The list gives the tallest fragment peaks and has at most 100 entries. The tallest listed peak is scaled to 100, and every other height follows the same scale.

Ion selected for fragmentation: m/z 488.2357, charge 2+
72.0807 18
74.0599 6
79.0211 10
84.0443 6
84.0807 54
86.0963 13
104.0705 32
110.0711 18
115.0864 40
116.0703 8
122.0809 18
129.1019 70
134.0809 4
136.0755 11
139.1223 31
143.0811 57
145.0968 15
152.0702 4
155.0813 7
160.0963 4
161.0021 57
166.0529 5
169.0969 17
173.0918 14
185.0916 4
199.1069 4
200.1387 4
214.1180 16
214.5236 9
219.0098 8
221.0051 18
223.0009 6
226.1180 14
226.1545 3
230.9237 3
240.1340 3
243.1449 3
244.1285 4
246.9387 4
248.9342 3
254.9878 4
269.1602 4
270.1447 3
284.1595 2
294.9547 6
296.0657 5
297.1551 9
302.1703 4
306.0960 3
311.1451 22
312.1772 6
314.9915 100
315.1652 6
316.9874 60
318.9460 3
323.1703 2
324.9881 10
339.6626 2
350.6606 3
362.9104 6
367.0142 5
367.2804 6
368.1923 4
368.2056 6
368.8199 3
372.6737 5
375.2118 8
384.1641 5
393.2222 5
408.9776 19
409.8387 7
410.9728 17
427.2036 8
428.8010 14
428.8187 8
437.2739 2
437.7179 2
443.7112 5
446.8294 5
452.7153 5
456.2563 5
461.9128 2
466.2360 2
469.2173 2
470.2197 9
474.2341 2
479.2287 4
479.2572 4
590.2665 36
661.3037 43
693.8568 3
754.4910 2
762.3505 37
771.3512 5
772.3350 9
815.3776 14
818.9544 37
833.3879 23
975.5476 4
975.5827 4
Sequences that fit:
1. AAATAYDRH (99%)
Molecular formula: C41H62N14O14
Theoretical neutral mass: 974.4570 Da
Share of listed intensity explained: 29%
Bond coverage: 7 of 8
Organism: Homo sapiens
Observed mass: 974.457 Da
Residues the ladder does not order: R8-H9
Marked peaks:
ion	m/z
immonium T	74.0599
immonium H	110.0711
a2	115.0864
immonium Y	136.0755
b2	143.0811
b3	214.1180
int AAT-H2O	226.1180
int AAT	244.1285
b4-H2O	297.1551
y2	312.1772
b4	315.1652
b5-H2O	368.1923
y6-H2O²⁺	372.6737
y3	427.2036
y8-H2O²⁺	443.7112
y8²⁺	452.7153
precursor-H2O²⁺	479.2287
y4	590.2665
y5	661.3037
y6	762.3505
y7-H2O	815.3776
y7	833.3879

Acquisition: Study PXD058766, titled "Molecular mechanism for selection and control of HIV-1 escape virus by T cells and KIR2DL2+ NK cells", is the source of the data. Organisms in this study: Homo sapiens and Human immunodeficiency virus 1. Experimental condition: strain: CD4.221-C*12:02; material: B lymphoblastoid cells; treatment: HIV-1 NL4-3 infection; genotype: virus wild type; time: 3 days post infection; extract: HLA class I peptides (W6/32 immunoprecipitation); fraction: even fraction pool. The peptides were not produced by a protease digestion step. Acquisition was done on Q Exactive HF.